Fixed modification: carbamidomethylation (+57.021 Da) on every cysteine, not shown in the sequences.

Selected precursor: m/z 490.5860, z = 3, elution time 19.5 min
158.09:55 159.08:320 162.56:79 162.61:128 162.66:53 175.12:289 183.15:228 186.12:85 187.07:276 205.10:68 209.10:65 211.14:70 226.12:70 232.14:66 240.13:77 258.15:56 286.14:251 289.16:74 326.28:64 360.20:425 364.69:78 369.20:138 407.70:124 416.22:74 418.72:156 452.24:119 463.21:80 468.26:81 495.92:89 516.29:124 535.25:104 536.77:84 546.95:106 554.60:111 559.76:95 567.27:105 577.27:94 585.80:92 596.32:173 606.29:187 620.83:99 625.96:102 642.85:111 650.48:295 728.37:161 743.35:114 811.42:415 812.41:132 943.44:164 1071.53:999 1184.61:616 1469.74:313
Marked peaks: 535.25 is y4; 606.29 is y5 +A; 743.35 is y6 +H; 407.70 is y7++ +A; 1071.53 is y9 +KE; 1184.61 is y10 +I; 452.24 is y12+++ +AV; 187.07 is b2 +DA; 286.14 is b3 +V; 468.26 is b9++; 463.21 is y8-H2O++; 159.08 is a2; 258.15 is a3; 1469.74 is prec
Likeliest peptide: DAVIKEAHAMQEK [very strong, 99%]
Mods: none | Share of listed intensity explained: 43% | Bonds covered: 8 of 12 | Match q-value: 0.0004 | Protein: Flotillin (LOC113116428, A0A6P6R5Q7) | Location: 186-198 | Precursor neutral mass: 1468.736 Da | Order taken from the database: K5-E6, M10-K13

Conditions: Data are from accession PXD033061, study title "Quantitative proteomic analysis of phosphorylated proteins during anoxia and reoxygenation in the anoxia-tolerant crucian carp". The sample is from Carassius carassius. Sample details: material: brain; extract: phosphopeptides (TiO2 enrichment). Protease: trypsin. Instrument: Q Exactive.